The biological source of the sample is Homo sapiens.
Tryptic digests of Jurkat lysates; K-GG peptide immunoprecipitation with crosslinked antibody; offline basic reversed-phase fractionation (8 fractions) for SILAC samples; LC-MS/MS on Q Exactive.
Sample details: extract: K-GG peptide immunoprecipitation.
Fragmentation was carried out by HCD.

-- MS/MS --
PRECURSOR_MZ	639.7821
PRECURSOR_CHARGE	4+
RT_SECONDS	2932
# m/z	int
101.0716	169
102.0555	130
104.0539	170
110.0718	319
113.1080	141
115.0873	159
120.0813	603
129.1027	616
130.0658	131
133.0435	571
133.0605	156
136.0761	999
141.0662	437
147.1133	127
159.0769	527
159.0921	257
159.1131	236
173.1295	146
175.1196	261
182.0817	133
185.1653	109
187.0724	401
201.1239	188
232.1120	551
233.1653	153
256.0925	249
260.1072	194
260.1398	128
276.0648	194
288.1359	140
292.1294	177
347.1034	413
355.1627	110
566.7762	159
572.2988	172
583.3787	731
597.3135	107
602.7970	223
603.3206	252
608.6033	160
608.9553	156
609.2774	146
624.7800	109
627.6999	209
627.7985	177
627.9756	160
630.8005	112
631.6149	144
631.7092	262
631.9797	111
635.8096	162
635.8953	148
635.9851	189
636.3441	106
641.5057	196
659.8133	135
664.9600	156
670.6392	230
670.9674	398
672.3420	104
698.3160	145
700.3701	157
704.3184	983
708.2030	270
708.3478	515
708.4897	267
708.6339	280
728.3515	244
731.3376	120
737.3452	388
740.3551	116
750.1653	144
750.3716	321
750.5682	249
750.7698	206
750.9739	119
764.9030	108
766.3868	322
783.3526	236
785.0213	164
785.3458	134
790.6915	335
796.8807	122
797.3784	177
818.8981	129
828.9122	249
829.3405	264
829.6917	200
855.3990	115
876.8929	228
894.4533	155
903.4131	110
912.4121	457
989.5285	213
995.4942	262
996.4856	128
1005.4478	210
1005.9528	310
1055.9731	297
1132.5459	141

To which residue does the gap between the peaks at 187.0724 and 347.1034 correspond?
Difference 160.0310, in line with cysteine (C) with carbamidomethylation (residue mass 160.0306).

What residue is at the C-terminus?
Arginine (R).

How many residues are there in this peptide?
20 amino acid residues.

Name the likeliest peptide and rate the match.
ADC[+57.0215]VTWAC[+57.0215]HHWHTQYSNNIR - very high

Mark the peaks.
y1 at 175.1196; y5 at 603.3206; y6 at 766.3868; y7 at 894.4533; y8 at 995.4942; y9 at 1132.5459; y9^2 at 566.7762; y10^2 at 659.8133; y11^2 at 728.3515; y12^2 at 796.8807; y13^2 at 876.8929; y14^2 at 912.4121; y14^3 at 608.6033; y15^2 at 1005.4478; y15^3 at 670.6392; y16^2 at 1055.9731; y16^3 at 704.3184; y17^3 at 737.3452; y18^3 at 790.6915; b2 at 187.0724; b3 at 347.1034; y14-18^2 at 903.4131; a2 at 159.0769; immonium Q at 101.0716; immonium H at 110.0718; immonium C(cam) at 133.0435; immonium Y at 136.0761; immonium W at 159.0921; y15^3 iso1 at 670.9674; y12^2 iso1 at 797.3784; y15^2 iso1 at 1005.9528